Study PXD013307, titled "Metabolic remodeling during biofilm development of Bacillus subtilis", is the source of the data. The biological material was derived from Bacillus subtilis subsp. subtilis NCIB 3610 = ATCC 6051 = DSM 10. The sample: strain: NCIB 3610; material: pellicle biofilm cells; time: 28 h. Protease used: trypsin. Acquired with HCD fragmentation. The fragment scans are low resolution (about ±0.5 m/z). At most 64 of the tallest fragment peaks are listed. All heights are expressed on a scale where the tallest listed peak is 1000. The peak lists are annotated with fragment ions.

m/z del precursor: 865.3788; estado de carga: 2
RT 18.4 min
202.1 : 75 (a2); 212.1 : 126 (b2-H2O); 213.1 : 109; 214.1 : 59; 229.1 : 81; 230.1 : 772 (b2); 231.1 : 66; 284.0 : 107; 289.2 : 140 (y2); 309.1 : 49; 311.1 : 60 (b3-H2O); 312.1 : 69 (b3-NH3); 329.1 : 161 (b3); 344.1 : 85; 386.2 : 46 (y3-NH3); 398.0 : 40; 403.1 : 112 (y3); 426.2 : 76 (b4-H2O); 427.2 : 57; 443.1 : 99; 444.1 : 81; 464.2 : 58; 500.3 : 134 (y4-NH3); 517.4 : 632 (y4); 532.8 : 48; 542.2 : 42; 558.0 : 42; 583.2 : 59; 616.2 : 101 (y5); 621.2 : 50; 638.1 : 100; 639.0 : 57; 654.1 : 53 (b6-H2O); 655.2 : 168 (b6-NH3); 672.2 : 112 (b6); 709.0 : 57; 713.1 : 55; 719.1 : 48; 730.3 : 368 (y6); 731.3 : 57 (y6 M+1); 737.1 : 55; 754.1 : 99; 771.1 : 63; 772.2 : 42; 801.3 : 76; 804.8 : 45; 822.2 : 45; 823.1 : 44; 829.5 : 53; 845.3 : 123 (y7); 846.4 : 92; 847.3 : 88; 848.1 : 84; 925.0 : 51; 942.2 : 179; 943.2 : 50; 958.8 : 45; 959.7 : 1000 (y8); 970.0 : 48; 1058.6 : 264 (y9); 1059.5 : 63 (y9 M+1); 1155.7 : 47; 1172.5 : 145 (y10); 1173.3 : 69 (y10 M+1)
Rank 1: DNVDNNVNDNVNNNR [99%]
Modifications: none
Chemical formula: C65H104N26O30
Share of listed intensity explained: 65%
Backbone bonds with an ion: 11 of 14
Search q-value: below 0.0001
Organism: Bacillus subtilis
Precursor neutral mass: 1728.743 Da
Order not fixed by the main ion series: D1-N2, D4-N5, N14-R15